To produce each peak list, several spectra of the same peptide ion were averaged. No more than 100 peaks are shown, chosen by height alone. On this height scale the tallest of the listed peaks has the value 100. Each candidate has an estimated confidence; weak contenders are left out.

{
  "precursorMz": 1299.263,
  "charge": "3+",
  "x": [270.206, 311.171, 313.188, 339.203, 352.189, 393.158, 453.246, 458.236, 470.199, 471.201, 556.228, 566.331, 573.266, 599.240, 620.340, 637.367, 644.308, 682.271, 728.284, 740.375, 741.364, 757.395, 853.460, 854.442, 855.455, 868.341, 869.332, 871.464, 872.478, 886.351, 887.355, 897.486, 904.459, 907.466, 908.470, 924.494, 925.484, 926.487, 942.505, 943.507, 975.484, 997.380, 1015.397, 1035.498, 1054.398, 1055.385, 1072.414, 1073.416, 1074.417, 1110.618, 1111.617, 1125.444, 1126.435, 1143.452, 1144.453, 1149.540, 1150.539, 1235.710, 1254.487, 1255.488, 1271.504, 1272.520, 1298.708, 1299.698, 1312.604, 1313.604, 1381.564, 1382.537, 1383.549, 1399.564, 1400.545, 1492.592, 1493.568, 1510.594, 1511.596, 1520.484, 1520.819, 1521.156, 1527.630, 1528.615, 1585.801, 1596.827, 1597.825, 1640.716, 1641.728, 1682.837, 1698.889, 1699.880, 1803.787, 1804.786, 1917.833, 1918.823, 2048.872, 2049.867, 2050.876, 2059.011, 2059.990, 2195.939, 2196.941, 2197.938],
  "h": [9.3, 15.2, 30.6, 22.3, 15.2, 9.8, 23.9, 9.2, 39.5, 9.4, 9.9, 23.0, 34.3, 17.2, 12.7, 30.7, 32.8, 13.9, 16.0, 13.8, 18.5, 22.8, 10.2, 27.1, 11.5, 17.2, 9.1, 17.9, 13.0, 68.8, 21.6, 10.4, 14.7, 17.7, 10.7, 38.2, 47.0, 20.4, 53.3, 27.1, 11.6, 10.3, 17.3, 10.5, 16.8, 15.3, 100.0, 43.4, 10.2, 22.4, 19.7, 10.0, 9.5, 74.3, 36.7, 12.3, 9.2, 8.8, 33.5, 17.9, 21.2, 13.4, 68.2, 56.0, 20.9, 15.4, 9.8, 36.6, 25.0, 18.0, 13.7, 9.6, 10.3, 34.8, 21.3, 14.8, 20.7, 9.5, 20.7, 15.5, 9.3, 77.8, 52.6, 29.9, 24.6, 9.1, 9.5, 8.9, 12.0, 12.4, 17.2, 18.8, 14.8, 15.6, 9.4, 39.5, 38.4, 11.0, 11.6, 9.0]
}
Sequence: GTFPQLNLAPVN(deam)FDALFMN(deam)YLQQQAGEGTEEHQDA (confidence 0.99)
Modifications: deamidation on N12 and deamidation on N19; Cleavages seen: 14 of 34
Interpreted peaks:
  339.203 int. PQL
  453.246 int. PQLN
  470.199 y4
  471.201 y4 iso1
  566.331 int. PQLNL
  599.240 y5
  637.367 int. PQLNLA
  728.284 y6
  740.375 b7-H2O
  741.364 b7-NH3
  853.460 b8-H2O
  854.442 b8-NH3
  855.455 b8-NH3 iso1
  868.341 y8-H2O
  869.332 y8-NH3
  871.464 b8
  872.478 b8 iso1
  886.351 y8
  887.355 y8 iso1
  924.494 b9-H2O
  925.484 b9-NH3
  926.487 b9-NH3 iso1
  942.505 b9
  943.507 b9 iso1
  997.380 y9-H2O
  1015.397 y9
  1054.398 y10-H2O
  1055.385 y10-NH3
  1072.414 y10
  1073.416 y10 iso1
  1074.417 y10 iso2
  1125.444 y11-H2O
  1126.435 y11-H2O iso1
  1143.452 y11
  1144.453 y11 iso1
  1254.487 y12-NH3
  1255.488 y12-NH3 iso1
  1271.504 y12
  1272.520 y12 iso1
  1381.564 y13-H2O
  1382.537 y13-NH3
  1383.549 y13-NH3 iso1
  1399.564 y13
  1400.545 y13 iso1
  1510.594 y14-NH3
  1511.596 y14-NH3 iso1
  1527.630 y14
  1528.615 y14 iso1
  1640.716 y15
  1641.728 y15 iso1
  1682.837 b16-NH3
  1803.787 y16
  1804.786 y16 iso1

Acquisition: This sample is of Escherichia coli origin. Tandem mass spectra were obtained by HCD.